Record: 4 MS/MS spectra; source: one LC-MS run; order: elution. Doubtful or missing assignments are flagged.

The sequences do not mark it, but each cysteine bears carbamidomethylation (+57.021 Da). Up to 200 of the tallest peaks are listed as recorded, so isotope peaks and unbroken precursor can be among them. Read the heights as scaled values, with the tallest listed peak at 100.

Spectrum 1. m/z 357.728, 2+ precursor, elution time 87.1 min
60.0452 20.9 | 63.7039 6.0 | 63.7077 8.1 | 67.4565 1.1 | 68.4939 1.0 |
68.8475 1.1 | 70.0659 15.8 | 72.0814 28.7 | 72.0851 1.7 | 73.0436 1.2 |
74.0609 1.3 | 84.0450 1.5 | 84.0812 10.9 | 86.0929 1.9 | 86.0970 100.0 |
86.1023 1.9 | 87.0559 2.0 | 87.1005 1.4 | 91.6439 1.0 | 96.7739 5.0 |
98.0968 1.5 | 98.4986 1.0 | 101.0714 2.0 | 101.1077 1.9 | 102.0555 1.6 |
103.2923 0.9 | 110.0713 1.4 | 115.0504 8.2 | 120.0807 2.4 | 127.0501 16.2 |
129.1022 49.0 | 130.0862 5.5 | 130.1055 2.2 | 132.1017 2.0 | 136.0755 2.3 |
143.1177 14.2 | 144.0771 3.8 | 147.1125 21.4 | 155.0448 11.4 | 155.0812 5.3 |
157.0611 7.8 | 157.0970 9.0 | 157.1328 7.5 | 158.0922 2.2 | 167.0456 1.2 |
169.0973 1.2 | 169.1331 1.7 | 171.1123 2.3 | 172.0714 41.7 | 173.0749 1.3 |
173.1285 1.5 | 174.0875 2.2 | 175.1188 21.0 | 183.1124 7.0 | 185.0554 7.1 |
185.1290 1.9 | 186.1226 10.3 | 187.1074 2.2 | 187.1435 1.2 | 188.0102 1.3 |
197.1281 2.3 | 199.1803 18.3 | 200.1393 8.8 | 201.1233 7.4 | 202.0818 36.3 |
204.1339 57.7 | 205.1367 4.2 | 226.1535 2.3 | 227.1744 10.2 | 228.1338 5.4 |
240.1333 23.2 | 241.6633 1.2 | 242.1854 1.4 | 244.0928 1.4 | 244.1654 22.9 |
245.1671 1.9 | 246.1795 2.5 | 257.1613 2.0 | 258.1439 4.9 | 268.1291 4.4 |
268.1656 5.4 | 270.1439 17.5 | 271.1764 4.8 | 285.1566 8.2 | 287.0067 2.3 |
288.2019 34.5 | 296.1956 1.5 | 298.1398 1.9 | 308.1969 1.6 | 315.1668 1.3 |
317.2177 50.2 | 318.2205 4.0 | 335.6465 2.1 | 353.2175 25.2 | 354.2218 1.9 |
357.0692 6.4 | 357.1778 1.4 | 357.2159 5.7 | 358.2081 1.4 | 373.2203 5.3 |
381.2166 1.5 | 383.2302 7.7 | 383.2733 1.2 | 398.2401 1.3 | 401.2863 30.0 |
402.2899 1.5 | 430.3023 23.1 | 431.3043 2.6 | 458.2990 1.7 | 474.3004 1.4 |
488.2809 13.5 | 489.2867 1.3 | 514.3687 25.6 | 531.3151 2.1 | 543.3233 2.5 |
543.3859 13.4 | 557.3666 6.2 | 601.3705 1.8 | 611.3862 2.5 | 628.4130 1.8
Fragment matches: y1 = 147.1125, y2 = 204.1339, y3 = 317.2177, y4 = 430.3023, y5++ = 244.1654, y6 = 601.3705, b2 = 228.1338, b3 = 285.1566, b4 = 398.2401, y1-H2O = 129.1022, y1-NH3 = 130.0862, y2-H2O = 186.1226, y2-NH3 = 187.1074, b3-NH3 = 268.1291, b4-NH3 = 381.2166, a2 = 200.1393, a3 = 257.1613, imm. K-NH3 = 84.0812, imm. L/I = 86.0970, imm. N = 87.0559, imm. K = 101.1077, imm. L/I M+1 = 87.1005, y1-H2O M+1 = 130.1055, y2 M+1 = 205.1367, y3 M+1 = 318.2205, y4 M+1 = 431.3043
Candidate sequences:
* LNGLLGK (fairly high, 90%)

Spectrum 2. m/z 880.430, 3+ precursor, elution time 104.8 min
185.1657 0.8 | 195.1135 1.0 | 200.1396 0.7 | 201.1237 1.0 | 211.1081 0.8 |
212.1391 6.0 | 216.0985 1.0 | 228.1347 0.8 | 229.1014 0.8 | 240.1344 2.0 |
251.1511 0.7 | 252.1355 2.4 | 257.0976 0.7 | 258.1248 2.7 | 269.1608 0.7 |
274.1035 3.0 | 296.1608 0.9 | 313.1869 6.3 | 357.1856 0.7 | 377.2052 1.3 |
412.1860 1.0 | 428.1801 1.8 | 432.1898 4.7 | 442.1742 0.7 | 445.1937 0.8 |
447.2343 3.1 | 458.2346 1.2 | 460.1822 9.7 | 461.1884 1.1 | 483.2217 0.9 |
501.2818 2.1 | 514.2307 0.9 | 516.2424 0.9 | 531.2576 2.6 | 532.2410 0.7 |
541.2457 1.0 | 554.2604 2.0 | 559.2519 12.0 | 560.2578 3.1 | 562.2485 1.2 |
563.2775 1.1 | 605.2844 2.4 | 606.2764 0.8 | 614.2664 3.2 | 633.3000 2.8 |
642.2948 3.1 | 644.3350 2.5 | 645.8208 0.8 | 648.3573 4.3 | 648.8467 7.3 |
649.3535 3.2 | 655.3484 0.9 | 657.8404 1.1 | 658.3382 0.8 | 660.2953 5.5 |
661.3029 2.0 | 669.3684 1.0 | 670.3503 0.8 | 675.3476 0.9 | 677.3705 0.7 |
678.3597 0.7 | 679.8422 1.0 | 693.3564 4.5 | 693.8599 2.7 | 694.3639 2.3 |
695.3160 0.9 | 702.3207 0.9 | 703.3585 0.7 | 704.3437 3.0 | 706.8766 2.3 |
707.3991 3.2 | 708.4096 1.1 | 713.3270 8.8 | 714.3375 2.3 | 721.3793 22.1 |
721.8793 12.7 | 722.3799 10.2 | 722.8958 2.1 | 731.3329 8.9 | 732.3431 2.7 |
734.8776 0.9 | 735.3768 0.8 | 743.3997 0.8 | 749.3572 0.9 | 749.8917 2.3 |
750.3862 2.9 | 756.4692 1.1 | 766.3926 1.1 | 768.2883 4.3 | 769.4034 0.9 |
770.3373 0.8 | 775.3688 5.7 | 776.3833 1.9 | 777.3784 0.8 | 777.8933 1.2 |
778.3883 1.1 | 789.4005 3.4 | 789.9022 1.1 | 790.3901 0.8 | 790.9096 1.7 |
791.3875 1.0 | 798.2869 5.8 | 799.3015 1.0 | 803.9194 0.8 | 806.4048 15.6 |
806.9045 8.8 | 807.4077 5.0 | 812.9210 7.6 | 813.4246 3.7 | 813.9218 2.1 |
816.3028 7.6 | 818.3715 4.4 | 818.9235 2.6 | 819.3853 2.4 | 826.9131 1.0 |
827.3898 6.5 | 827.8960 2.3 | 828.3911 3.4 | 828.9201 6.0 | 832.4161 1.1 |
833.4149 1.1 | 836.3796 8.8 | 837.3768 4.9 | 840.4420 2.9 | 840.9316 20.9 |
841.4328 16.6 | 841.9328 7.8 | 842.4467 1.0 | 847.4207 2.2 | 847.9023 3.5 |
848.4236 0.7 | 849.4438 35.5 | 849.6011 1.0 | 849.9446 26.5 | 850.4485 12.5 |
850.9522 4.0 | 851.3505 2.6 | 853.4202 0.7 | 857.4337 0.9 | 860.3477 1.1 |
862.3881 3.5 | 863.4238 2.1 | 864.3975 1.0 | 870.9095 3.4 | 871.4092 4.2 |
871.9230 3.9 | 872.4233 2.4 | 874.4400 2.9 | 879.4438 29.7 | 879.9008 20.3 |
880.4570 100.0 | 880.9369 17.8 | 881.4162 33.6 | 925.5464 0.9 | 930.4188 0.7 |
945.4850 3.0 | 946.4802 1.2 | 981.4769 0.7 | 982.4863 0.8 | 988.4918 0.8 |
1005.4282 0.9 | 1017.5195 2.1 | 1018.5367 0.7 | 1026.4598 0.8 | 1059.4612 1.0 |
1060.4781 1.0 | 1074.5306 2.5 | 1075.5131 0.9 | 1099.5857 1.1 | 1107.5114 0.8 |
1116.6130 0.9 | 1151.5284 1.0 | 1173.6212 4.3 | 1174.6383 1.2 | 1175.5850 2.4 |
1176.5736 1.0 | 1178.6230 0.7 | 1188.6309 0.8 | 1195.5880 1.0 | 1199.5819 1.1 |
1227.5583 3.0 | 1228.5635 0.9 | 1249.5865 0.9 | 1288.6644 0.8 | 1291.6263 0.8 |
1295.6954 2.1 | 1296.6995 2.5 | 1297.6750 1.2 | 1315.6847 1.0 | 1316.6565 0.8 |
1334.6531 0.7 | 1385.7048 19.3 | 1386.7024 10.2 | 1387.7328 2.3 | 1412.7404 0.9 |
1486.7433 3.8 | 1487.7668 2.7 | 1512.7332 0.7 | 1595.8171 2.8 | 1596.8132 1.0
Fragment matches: none made
Candidate sequences: unassigned

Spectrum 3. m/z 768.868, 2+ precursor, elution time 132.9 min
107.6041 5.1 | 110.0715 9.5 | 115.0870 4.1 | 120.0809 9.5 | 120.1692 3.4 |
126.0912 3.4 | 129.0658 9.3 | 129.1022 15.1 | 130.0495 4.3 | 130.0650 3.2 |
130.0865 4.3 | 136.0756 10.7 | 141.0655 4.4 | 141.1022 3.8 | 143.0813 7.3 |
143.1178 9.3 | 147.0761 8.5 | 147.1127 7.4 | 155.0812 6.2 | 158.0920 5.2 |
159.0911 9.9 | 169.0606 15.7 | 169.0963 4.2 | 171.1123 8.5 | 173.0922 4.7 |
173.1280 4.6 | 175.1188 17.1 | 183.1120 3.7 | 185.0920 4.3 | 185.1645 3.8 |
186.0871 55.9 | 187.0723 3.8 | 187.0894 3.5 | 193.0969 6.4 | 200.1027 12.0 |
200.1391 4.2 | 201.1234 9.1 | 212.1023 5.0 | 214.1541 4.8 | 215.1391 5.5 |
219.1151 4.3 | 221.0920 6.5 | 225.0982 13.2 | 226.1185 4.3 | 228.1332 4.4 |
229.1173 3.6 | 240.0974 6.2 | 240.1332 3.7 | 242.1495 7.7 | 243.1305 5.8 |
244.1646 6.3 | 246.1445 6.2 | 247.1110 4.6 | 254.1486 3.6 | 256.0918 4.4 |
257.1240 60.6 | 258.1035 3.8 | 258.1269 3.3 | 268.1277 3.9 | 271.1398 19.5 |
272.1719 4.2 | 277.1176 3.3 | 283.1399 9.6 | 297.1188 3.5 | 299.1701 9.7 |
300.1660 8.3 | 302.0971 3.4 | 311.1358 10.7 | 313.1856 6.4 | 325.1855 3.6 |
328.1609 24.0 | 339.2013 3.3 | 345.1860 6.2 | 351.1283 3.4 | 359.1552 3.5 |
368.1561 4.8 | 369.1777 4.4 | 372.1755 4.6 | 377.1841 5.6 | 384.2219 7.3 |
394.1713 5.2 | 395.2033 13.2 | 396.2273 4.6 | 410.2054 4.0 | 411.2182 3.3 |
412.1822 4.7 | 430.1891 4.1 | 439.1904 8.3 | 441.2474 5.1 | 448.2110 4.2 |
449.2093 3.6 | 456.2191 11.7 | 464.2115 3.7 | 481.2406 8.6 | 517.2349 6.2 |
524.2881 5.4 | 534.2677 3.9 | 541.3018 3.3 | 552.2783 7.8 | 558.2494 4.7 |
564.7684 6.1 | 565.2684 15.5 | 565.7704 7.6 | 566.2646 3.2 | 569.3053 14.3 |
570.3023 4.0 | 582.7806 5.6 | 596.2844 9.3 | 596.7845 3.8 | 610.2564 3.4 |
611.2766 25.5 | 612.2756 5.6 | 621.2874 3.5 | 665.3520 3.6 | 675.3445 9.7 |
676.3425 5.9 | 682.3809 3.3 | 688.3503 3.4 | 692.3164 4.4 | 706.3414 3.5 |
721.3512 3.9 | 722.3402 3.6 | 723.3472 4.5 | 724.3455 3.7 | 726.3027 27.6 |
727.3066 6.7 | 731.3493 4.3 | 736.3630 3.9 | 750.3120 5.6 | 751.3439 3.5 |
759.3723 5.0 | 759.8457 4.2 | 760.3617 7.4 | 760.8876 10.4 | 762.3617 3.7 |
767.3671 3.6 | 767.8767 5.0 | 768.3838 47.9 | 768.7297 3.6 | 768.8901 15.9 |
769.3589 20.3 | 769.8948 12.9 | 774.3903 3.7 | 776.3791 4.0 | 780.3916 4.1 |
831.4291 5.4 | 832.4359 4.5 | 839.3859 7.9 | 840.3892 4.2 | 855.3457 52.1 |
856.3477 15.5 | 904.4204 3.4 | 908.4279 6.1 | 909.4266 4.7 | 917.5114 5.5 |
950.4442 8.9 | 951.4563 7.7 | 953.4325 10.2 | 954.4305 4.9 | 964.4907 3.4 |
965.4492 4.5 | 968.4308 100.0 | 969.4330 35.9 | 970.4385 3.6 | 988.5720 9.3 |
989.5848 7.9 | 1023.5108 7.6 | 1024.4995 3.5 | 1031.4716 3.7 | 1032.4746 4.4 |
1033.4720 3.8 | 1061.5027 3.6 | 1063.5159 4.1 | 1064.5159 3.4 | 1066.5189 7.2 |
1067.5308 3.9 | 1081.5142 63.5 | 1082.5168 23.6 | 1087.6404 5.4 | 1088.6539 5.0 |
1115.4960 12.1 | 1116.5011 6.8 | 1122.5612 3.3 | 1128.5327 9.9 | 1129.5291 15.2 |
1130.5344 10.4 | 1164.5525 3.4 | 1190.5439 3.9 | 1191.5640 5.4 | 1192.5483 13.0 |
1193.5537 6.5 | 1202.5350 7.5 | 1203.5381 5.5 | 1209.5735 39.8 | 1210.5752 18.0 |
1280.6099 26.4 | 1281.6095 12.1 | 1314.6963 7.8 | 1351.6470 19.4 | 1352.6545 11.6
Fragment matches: none made
Candidate sequences: unidentified

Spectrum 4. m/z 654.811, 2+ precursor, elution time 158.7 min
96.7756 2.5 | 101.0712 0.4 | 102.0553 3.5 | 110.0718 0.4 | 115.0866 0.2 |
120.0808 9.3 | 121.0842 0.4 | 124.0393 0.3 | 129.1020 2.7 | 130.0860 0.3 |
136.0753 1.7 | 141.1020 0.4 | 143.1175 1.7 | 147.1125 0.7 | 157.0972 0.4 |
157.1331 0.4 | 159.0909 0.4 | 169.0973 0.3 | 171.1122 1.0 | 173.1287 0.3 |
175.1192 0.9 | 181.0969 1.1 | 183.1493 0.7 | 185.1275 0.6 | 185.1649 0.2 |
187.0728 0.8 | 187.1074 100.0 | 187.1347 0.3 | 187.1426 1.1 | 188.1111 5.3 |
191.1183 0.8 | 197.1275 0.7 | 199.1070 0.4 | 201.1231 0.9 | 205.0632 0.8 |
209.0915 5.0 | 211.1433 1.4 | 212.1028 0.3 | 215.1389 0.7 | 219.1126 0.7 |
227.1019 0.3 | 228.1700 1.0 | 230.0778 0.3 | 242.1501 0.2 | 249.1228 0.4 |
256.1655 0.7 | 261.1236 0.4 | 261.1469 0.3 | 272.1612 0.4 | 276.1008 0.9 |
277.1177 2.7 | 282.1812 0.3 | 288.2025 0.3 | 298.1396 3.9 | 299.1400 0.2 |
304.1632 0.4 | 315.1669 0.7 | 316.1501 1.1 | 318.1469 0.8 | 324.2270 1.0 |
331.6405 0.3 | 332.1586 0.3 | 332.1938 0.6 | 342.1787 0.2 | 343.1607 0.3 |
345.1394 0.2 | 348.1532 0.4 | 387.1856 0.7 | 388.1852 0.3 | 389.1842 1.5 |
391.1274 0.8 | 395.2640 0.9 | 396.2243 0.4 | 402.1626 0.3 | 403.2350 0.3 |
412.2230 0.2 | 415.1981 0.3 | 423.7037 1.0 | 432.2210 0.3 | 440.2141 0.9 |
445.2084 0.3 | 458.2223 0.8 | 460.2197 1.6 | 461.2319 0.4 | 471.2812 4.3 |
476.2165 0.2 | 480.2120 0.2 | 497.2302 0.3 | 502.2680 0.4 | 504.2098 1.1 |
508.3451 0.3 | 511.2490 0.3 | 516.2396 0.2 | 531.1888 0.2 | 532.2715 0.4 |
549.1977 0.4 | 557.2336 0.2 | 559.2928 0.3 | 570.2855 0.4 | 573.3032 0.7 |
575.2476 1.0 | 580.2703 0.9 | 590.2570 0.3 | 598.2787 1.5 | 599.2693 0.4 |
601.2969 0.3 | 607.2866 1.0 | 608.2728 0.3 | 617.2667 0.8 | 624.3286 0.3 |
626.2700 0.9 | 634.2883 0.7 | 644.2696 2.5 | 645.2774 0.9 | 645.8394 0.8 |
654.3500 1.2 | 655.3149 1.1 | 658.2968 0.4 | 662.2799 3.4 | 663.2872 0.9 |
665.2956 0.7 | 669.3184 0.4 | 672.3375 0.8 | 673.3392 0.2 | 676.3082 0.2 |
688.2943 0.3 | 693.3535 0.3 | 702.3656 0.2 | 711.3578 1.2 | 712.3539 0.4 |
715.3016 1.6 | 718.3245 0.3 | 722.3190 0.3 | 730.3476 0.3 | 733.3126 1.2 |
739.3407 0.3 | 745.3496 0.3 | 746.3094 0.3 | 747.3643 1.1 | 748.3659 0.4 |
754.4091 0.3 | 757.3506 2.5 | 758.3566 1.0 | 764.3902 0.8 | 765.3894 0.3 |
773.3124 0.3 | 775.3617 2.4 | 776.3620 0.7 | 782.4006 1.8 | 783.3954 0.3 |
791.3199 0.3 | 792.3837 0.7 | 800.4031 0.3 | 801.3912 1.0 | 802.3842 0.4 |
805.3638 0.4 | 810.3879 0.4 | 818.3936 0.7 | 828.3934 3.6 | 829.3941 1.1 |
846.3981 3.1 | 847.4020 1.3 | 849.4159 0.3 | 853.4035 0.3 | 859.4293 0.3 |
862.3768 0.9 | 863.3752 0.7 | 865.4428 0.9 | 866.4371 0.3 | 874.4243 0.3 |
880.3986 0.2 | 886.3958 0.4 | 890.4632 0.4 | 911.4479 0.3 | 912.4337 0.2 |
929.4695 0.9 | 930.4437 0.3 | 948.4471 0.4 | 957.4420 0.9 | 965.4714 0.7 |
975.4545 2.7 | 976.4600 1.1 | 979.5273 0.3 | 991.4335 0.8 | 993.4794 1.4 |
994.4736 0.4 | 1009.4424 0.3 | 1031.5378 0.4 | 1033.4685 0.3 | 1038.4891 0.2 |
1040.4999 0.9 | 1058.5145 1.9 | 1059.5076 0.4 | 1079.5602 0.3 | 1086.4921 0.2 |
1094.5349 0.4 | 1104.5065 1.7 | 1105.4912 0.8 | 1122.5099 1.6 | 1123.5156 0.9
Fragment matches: none made
Candidate sequences: unknown

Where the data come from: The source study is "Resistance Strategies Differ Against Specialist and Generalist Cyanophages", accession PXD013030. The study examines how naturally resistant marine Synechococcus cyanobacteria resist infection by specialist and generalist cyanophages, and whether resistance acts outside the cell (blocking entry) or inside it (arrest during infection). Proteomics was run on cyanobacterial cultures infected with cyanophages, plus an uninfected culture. Conditions of this sample: organism: Synechococcus; treatment: cyanophage infection. For digestion, trypsin was used. MS2 spectra: HCD, acquired on Q Exactive.